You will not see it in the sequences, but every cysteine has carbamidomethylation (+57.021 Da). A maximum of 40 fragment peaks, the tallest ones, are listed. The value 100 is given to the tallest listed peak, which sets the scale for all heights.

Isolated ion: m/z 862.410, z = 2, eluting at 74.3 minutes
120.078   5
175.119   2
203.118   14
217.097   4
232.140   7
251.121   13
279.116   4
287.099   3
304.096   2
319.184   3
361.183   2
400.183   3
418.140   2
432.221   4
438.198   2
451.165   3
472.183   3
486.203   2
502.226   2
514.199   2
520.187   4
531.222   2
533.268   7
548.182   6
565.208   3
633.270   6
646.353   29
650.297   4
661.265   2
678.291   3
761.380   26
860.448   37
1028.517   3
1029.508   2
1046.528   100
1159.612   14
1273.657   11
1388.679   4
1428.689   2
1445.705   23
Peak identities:
ion	m/z
immonium F	120.08
y1+	175.12
y2+	232.14
a2+	251.12
b2+	279.12
int. GDN	287.10
int. MGD	304.10
y3+	361.18
int. GDNI	400.18
int. MGDN	418.14
y4+	432.22
b4+	451.17
y5+	533.27
b5-NH3+	548.18
b5+	565.21
y6+	646.35
a6+	650.30
b6-NH3+	661.27
b6+	678.29
y7+	761.38
y8+	860.45
y9-H2O+	1028.52
y9-NH3+	1029.51
y9+	1046.53
y10+	1159.61
y11+	1273.66
y12+	1388.68
y13-NH3+	1428.69
y13+	1445.71
Best hit: FMGDNIWVDLTAEGR (99%)
Calculated mass: 1722.8036 Da
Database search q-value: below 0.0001
Order not shown by the fragments: F1-M2

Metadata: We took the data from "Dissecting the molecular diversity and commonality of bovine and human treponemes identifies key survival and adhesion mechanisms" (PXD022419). Sample conditions: organism: Treponema phagedenis; material: cell pellet. Protein digestion was performed with trypsin. The instrument was Q Exactive.